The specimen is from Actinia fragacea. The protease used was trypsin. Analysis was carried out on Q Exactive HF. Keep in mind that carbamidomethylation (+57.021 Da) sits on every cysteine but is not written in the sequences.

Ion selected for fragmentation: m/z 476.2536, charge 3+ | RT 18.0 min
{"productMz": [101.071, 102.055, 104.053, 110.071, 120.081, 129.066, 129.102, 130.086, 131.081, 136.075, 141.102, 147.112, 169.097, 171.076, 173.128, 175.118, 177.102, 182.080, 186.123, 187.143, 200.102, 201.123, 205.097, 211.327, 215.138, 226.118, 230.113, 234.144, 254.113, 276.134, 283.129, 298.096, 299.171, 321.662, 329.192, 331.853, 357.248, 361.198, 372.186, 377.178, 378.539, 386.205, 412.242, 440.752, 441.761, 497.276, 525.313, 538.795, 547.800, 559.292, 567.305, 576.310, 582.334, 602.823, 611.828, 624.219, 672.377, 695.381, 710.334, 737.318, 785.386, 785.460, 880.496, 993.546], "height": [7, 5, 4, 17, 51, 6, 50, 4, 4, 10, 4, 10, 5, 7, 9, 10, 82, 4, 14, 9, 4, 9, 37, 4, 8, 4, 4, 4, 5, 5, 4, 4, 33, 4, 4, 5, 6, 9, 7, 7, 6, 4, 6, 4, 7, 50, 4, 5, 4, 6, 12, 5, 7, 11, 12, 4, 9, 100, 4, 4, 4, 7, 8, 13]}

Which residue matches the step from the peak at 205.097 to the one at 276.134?
gap=71.037; residue=alanine (A); residue mass=71.037

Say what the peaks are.
101.071 -> AG-CO internal; 120.081 -> imm F; 129.066 -> AG internal; 171.076 -> P(ox)G internal; 175.118 -> y1; 177.102 -> a2; 186.123 -> GK internal; 205.097 -> b2; 230.113 -> AGT internal; 276.134 -> b3; 299.171 -> P(ox)GK internal; 329.192 -> y3; 377.178 -> FAGT internal; 412.242 -> y8++; 440.752 -> y9++; 497.276 -> y10++; 525.313 -> y5; 538.795 -> y11-H2O++; 547.800 -> y11++; 567.305 -> y12-H2O++; 576.310 -> y12++; 582.334 -> y6; 602.823 -> y13-H2O++; 611.828 -> y13++; 695.381 -> y7; 880.496 -> y9; 993.546 -> y10

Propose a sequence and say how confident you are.
GFAGTP(ox)GKP(ox)GPVGPR
Posterior probability: 0.90